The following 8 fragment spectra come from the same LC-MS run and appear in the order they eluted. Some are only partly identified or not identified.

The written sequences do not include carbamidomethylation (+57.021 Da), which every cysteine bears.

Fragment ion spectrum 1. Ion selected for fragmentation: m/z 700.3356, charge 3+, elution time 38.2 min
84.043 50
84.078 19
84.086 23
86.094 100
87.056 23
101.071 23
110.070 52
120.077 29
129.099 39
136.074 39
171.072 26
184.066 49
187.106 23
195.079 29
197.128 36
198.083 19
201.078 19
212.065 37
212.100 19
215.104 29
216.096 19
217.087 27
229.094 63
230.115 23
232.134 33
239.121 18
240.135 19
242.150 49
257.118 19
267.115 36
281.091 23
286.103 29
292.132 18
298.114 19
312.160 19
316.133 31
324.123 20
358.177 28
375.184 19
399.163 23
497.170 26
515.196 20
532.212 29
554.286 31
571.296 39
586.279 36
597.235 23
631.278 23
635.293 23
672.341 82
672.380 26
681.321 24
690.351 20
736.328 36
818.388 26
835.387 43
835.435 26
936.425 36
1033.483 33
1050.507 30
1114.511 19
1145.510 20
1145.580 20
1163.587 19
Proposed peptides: {"NNSTDVLQLNTYTQQM(ox)GR": "highly likely"}
Formula: C85H139N27O33S | Mass error: +4.8 ppm | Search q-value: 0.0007 | Residues whose order the peaks leave open: T4-D5, L7-L9, N10-Y12, Q14-M16, G17-R18
Assigned peaks:
| m/z | ion |
|---|---|
| 86.09 | imm. L/I |
| 672.34 | y6-CH4SO |
| 229.09 | b2 |
| 84.04 | imm. Q-NH3 |
| 136.07 | imm. Y |
| 571.30 | y5-CH4SO |
| 212.07 | b2-NH3 |
| 736.33 | y6 |
| 232.13 | y2 |
| 316.13 | b3 |
| 1050.51 | y9-CH4SO |
| 532.21 | b5 |
| 358.18 | int(TQQ) |
| 399.16 | b4-H2O |
| 101.07 | imm. Q |
| 631.28 | b6 |
| 87.06 | a1 |
| 635.29 | y5 |
| 515.20 | b5-NH3 |
| 1114.51 | y9 |
| 298.11 | b3-H2O |
| 1163.59 | y10-CH4SO |

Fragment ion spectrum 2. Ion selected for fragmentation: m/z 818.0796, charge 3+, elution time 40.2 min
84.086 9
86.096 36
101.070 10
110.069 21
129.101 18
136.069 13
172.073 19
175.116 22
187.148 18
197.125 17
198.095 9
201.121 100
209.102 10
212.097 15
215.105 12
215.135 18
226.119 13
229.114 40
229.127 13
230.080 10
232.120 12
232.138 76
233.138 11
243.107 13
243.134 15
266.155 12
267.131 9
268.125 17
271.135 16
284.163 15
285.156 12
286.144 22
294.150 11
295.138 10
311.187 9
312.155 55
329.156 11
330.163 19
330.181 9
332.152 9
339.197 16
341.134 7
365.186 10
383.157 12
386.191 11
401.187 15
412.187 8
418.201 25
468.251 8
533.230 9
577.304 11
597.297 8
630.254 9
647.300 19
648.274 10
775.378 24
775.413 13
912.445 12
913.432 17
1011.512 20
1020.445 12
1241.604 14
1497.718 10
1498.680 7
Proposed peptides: {"DLTINGVEIGTVNDVHKNDADGR": "highly likely"}
Formula: C101H166N32O39 | Mass error: +7.3 ppm | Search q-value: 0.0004 | Residues whose order the peaks leave open: D1-L2, I4-I9, G10-D14, K17-N18, A20-D21
Assigned peaks:
| m/z | ion |
|---|---|
| 201.12 | a2 |
| 232.14 | y2 |
| 312.16 | b3-H2O |
| 229.11 | b2 |
| 86.10 | imm. L/I |
| 418.20 | y4 |
| 775.38 | y7 |
| 175.12 | y1 |
| 110.07 | imm. H |
| 1011.51 | y9 |
| 172.07 | int(NG) |
| 330.16 | b3 |
| 215.14 | int(LT) |
| 197.13 | int(LT-H2O) |
| 271.14 | int(NGV) |
| 243.13 | int(EI) |
| 401.19 | y4-NH3 |
| 215.11 | y2-NH3 |
| 266.16 | int(HK) |
| 285.16 | int(ING) |
| 912.45 | y8 |
| 233.14 | y2 isotope |
| 329.16 | y3-H2O |
| 230.08 | int(ND) |
| 1497.72 | y14 |
| 630.25 | y6-NH3 |
| 533.23 | y5 |
| 597.30 | b6-NH3 |

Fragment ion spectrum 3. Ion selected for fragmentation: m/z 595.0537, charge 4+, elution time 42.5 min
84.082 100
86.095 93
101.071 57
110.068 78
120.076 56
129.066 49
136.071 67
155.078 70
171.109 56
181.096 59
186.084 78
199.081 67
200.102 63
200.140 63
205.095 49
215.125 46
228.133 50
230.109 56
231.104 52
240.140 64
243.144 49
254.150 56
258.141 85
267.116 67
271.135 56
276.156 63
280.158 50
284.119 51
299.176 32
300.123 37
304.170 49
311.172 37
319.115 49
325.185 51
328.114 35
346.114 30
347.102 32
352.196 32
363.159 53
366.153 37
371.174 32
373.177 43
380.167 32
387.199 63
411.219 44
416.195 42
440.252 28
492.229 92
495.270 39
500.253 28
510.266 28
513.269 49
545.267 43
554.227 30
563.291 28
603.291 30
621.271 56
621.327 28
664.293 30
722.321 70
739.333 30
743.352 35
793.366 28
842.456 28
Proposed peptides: {"FGVSATPTVVAGAAVAGGATAESEEK": "highly likely"}
Formula: C102H165N27O38 | Mass error: +2.0 ppm | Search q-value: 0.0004 | Residues whose order the peaks leave open: F1-G2, S4-T6, P7-A19, T20-A21, S23-E24, E25-K26
Assigned peaks:
| m/z | ion |
|---|---|
| 84.08 | imm. K-NH3 |
| 492.23 | y4 |
| 258.14 | y2-H2O |
| 186.08 | int(AGG) |
| 200.10 | int(AGA) |
| 276.16 | y2 |
| 387.20 | y3-H2O |
| 271.14 | int(AGAA) |
| 621.27 | y5 |
| 228.13 | int(VAG) |
| 205.10 | b2 |
| 304.17 | b3 |
| 373.18 | b4-H2O |
| 545.27 | b6-H2O |
| 743.35 | b8-H2O |
| 299.18 | int(VAGA) |
| 563.29 | b6 |
| 793.37 | y7 |
| 842.46 | b9-H2O |

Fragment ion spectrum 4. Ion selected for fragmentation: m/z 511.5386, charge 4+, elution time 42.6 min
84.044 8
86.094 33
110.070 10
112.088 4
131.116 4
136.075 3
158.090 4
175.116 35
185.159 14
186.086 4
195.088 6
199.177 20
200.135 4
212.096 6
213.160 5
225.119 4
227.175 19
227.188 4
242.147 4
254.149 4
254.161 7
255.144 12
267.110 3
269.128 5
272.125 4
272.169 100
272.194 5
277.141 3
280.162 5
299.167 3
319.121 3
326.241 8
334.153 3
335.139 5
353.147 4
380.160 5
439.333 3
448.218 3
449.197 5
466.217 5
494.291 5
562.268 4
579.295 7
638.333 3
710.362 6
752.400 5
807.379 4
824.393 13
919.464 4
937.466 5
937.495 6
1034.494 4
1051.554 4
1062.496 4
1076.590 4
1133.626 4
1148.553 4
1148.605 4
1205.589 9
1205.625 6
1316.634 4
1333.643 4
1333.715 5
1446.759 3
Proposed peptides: {"ILVIQGPNLNMLGHRDPR": "highly likely"}
Formula: C89H151N29O24S | Mass error: +2.2 ppm | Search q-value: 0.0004 | Residues whose order the peaks leave open: Q5-G6, P7-D16
Assigned peaks:
| m/z | ion |
|---|---|
| 272.17 | y2 |
| 175.12 | y1 |
| 86.09 | imm. L/I |
| 199.18 | a2 |
| 227.18 | b2 |
| 185.16 | int(LV-CO) |
| 255.14 | y2-NH3 |
| 110.07 | imm. H |
| 84.04 | imm. Q-NH3 |
| 326.24 | b3 |
| 254.16 | y2-H2O |
| 710.36 | y12++ |
| 195.09 | int(GH) |
| 466.22 | int(GHRD) |
| 213.16 | int(LV) |
| 158.09 | y1-NH3 |
| 112.09 | imm. R-NH3 |
| 242.15 | int(IQ) |
| 186.09 | int(QG) |
| 439.33 | b4 |
| 299.17 | int(IQG) |

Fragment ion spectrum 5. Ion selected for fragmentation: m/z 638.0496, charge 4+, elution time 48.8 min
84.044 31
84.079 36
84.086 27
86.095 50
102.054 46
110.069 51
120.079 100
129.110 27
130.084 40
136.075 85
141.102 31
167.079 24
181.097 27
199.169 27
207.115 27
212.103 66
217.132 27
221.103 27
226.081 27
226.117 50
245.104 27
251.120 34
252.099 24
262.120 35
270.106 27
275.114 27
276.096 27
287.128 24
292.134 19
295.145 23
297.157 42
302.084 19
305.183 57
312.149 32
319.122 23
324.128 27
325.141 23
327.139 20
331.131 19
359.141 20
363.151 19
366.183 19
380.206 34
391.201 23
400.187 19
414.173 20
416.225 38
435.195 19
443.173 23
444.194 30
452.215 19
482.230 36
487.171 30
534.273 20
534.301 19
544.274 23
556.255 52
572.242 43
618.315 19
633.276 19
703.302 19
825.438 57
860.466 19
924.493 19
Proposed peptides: {"SSPAGAM(ox)GAMFNEVTSAVYQTQGTK": "about even", "SSPAGAMGAM(ox)FNEVTSAVYQTQGTK": "about even"}
Positional isomers that this scan does not fully resolve.
Assigned peaks (best match):
| m/z | ion |
|---|---|
| 120.08 | imm. F |
| 136.08 | imm. Y |
| 305.18 | y3 |
| 825.44 | y7 |
| 102.05 | imm. E |
| 297.16 | int(PAGA) |
| 130.08 | y1-NH3 |
| 416.23 | y4-NH3 |
| 84.04 | imm. E-H2O |
| 444.19 | int(PAGAM(ox)) |
| 217.13 | y4++ |
| 325.14 | b4-H2O |
| 391.20 | int(VYQ) |
| 400.19 | b5 |
| 534.30 | y5 |
| 924.49 | y8 |

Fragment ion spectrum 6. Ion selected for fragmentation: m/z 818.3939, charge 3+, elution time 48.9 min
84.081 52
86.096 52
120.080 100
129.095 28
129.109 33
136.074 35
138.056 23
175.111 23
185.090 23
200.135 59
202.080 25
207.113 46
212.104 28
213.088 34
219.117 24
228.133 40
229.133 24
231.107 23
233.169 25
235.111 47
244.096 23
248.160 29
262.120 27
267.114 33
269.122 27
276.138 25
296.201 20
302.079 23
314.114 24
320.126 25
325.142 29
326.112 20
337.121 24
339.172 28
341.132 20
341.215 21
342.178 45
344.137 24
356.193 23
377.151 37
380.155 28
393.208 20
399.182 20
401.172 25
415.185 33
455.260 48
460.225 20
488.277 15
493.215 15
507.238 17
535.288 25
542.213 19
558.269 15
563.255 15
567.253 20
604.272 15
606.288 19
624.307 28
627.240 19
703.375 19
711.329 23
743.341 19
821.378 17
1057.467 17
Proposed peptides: {"VQNLIFNNNSFSGGSYSFNDTK": "highly likely"}
Formula: C108H157N29O37 | Mass error: +12.4 ppm | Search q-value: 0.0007 | Residues whose order the peaks leave open: V1-Q2, I5-Y16, F18-D20, T21-K22
Assigned peaks:
| m/z | ion |
|---|---|
| 120.08 | imm. F |
| 200.14 | a2 |
| 86.10 | imm. L/I |
| 84.08 | imm. K-NH3 |
| 455.26 | b4 |
| 342.18 | b3 |
| 228.13 | b2 |
| 377.15 | int(FND) |
| 136.07 | imm. Y |
| 248.16 | y2 |
| 624.31 | y5 |
| 202.08 | int(SGG) |
| 356.19 | int(QNL) |
| 711.33 | y6 |
| 341.22 | int(NLI) |
| 606.29 | y5-H2O |
| 1057.47 | y10-H2O |

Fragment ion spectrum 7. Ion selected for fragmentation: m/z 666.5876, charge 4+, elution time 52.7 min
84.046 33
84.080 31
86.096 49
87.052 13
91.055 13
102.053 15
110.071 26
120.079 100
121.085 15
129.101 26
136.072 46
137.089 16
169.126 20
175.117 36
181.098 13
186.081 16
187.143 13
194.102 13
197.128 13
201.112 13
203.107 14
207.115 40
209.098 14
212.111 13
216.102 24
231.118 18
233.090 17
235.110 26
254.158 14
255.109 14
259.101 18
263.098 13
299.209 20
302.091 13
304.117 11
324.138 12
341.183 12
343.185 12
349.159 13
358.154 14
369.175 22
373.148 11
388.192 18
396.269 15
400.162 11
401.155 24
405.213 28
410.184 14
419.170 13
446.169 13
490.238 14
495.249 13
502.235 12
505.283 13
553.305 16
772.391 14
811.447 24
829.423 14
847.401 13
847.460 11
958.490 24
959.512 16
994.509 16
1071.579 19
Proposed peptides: {"KGIPVGDSGFIYNSFSFGGNTLTER": "highly likely"}
Formula: C120H179N31O38 | Mass error: +7.0 ppm | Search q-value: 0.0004 | Residues whose order the peaks leave open: K1-I3, V5-G9, Y12-S16, G18-L22, T23-E24
Assigned peaks:
| m/z | ion |
|---|---|
| 120.08 | imm. F |
| 86.10 | imm. L/I |
| 175.12 | y1 |
| 84.05 | imm. E-H2O |
| 84.08 | imm. K-NH3 |
| 405.21 | y3 |
| 811.45 | b9 |
| 958.49 | b10 |
| 369.18 | int(PVGD) |
| 299.21 | b3 |
| 1071.58 | b11 |
| 388.19 | y3-NH3 |
| 994.51 | y9 |
| 102.05 | imm. E |
| 121.09 | imm. F isotope |
| 396.27 | b4 |
| 203.11 | y3++ |
| 772.39 | y7-H2O |
| 829.42 | y8-H2O |
| 194.10 | y3-H2O++ |
| 847.40 | y8 |

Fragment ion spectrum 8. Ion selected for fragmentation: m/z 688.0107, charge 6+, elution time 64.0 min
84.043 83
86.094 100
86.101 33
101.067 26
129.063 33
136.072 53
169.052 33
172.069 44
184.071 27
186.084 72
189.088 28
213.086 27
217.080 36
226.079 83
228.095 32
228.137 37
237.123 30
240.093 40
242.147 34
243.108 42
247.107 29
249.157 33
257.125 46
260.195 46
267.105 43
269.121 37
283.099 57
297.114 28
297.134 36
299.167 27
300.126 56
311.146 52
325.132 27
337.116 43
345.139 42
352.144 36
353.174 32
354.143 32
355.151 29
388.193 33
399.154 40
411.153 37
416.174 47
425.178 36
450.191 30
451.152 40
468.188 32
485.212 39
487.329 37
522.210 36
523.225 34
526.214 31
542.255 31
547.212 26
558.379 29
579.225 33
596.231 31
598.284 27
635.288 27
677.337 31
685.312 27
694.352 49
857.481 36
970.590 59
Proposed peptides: {"NGTSGASGATGQNGQTYSEQAIQYLQGQQNILNNAANLLK": "about even", "NGASGTSGATGQNGQTYSQQAIQYLQGQQNILNNAANLLK picked at isotope +1": "less likely"}
More than one sequence is compatible with the scan.
Assigned peaks (best match):
| m/z | ion |
|---|---|
| 86.09 | imm. L/I |
| 84.04 | imm. E-H2O |
| 970.59 | y9 |
| 260.20 | y2 |
| 172.07 | b2 |
| 399.15 | b5-H2O |
| 487.33 | y4 |
| 857.48 | y8 |
| 558.38 | y5 |
| 685.31 | b9-H2O |

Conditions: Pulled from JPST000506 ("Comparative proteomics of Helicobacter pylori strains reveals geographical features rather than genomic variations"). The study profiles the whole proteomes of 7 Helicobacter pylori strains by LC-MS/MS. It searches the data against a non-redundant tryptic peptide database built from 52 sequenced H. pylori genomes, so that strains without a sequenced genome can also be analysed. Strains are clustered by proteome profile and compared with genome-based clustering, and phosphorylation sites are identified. Conditions of this sample: organism: Helicobacter pylori. The sample was digested using trypsin.